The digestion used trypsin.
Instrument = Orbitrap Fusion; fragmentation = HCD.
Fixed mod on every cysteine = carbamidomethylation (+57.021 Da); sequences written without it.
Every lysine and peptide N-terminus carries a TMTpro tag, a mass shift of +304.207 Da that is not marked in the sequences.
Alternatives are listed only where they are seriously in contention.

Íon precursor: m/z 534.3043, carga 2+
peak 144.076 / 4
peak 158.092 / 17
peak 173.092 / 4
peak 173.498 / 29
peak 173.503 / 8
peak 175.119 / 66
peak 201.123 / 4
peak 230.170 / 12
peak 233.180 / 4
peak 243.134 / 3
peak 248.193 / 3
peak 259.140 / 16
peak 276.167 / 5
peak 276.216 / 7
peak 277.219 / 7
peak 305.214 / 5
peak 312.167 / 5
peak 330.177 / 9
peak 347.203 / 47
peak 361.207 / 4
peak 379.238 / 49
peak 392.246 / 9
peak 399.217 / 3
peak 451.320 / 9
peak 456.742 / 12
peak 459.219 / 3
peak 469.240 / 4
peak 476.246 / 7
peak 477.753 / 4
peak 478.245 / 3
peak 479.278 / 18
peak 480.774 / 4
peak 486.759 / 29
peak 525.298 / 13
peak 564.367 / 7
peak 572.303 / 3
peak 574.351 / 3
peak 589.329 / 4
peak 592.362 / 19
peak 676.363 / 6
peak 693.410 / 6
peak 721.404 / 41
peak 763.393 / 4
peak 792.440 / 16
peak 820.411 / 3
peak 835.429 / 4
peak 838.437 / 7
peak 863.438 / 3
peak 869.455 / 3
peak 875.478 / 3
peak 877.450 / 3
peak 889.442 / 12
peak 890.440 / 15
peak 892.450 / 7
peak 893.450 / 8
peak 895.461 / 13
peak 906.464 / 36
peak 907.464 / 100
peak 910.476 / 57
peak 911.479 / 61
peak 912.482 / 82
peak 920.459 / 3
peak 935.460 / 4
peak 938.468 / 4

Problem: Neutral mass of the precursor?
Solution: 1066.594 Da, the result of (m/z minus 1.00728) times 2.

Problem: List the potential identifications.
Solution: SSLEATR [0.99]

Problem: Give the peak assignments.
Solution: 175.119 is y1; 276.167 is y2; 347.203 is y3; 476.246 is y4; 589.329 is y5; 676.363 is y6; 392.246 is b1; 479.278 is b2; 592.362 is b3; 721.404 is b4; 792.440 is b5; 158.092 is y1-NH3; 259.140 is y2-NH3; 330.177 is y3-NH3; 459.219 is y4-NH3; 572.303 is y5-NH3; 574.351 is b3-H2O; 875.478 is b6-H2O; 564.367 is a3; 693.410 is a4; 525.298 is prec-H2O(2+); 305.214 is intact tag

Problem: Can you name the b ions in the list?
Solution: b1, b2, b3, b4 and b5.